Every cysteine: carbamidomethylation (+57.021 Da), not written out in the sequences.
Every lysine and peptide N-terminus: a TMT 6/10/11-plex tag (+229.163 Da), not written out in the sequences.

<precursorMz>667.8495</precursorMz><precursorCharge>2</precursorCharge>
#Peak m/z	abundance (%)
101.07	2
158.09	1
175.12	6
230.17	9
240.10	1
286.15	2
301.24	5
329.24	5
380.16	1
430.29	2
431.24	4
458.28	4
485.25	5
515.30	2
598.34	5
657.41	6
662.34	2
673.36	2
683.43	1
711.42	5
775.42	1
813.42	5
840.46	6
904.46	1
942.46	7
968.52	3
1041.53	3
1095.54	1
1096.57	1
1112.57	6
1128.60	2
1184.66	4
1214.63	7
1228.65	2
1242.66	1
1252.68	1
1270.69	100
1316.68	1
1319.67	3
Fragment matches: 175.12 is y1, 431.24 is y3, 673.36 is y5, 329.24 is b1, 458.28 is b2, 515.30 is b3, 662.34 is b4, 775.42 is b5, 904.46 is b6, 158.09 is y1-NH3, 286.15 is y2-NH3, 813.42 is y7-CH4SO, 942.46 is y8-CH4SO, 598.34 is b4-CH4SO, 711.42 is b5-CH4SO, 840.46 is b6-CH4SO, 968.52 is b7-CH4SO, 1096.57 is b8-CH4SO, 301.24 is a1, 430.29 is a2, 101.07 is imm(Q), 230.17 is whole tag
Plausible peptides:
1) VEGM[Oxidation]IEQQR - firm, 99%
Molecular formula: C52[13C]4H96N15[15N]O19S; Monoisotopic mass: 1333.6863 Da; Mass error: -1.4 ppm; Matched intensity: 36%; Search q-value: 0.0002; Taxon: Staphylococcus aureus; Residues whose order the peaks leave open: none

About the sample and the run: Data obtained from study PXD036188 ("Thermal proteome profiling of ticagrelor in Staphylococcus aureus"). The material is from Staphylococcus aureus. Recorded for this sample: tmt mix: ticagrelor doses and temperatures (2D thermal proteome profiling). Protein digestion was performed with trypsin. Source instrument: Q Exactive.